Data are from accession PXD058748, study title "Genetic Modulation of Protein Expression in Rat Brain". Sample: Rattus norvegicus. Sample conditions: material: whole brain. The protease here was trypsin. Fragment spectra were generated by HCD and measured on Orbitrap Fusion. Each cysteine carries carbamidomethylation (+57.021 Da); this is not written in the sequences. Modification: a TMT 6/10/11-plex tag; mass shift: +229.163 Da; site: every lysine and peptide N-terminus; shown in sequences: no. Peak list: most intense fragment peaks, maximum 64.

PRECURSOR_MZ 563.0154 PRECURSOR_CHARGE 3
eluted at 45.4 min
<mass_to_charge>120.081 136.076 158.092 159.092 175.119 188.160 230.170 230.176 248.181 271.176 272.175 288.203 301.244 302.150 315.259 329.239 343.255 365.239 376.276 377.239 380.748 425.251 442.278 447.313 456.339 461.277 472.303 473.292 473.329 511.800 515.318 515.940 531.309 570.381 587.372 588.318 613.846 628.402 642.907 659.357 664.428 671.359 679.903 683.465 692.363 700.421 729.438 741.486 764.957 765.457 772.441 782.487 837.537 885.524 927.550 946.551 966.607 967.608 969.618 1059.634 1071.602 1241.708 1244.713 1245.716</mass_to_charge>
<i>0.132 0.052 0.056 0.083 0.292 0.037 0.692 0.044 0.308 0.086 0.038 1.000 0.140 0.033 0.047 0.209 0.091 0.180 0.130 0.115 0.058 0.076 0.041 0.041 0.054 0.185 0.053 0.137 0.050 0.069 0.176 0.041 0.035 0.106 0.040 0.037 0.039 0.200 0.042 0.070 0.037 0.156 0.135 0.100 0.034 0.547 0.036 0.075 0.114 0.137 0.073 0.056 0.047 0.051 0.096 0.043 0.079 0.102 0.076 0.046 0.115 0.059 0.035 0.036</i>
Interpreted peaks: y1 +R 175.119 | y2 +L 288.203 | y4^2+ +KD 380.748 | y6 +AD 946.551 | y7 +L 1059.634 | y9^2+ +WL 679.903 | b1 +V 329.239 | b2 +W 515.318 | b3 +L 628.402 | b4 +L 741.486 | b6 +AD 927.550 | b7^2+ +K 642.907 | b8^2+ +D 700.421 | y1-17 158.092 | y2-17 271.176 | a1 301.244 | int DK 473.292 | int DKD 588.318 | int ADKD 659.357 | immonium W 159.092 | tag ion 230.170
Candidate peptides:
1. VWLLADKDLR (very high, 99%)
Calculated mass: 1686.0234 Da; Bond coverage: 8 of 9; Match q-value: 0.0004; Source protein: RNA polymerase II-associated protein 1 (Rpap1, Q3T1I9); Taxon: Rattus norvegicus; Residues the ladder does not order: A5-D6